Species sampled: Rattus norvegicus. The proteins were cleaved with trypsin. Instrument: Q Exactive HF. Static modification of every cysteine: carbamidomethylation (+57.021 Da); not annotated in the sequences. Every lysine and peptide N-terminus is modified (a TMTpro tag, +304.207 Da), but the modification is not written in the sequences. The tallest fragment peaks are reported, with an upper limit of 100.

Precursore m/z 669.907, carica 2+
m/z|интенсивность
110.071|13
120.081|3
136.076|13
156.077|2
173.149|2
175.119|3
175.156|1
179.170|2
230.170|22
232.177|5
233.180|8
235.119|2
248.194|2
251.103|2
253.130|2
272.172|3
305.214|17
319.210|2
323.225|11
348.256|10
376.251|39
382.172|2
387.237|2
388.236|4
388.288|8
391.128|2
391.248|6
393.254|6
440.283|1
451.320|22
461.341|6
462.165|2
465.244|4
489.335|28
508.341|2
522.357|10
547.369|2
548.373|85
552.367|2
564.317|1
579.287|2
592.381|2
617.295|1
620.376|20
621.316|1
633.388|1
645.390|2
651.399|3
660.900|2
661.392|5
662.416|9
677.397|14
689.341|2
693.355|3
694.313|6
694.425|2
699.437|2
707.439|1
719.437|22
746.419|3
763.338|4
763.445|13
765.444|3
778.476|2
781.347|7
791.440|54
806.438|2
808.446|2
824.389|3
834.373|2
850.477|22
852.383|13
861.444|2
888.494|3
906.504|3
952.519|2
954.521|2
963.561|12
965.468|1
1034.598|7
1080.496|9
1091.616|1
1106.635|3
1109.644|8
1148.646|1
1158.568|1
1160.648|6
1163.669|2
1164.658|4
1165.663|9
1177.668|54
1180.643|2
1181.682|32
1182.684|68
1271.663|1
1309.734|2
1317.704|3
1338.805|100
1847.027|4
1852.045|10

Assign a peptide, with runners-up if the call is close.
AIMGNPK
Probability correct: 0.99

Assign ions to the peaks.
  451.320 y1+
  548.373 y2+
  662.416 y3+
  719.437 y4+
  850.477 y5+
  963.561 y6+
  376.251 b1+
  489.335 b2+
  620.376 b3+
  677.397 b4+
  791.440 b5+
  888.494 b6+
  645.390 y3-NH3+
  348.256 a1+
  461.341 a2+
  592.381 a3+
  763.445 a5+
  660.900 prec-H2O++
  661.392 prec-NH3++
  1338.805 prec+
  305.214 whole tag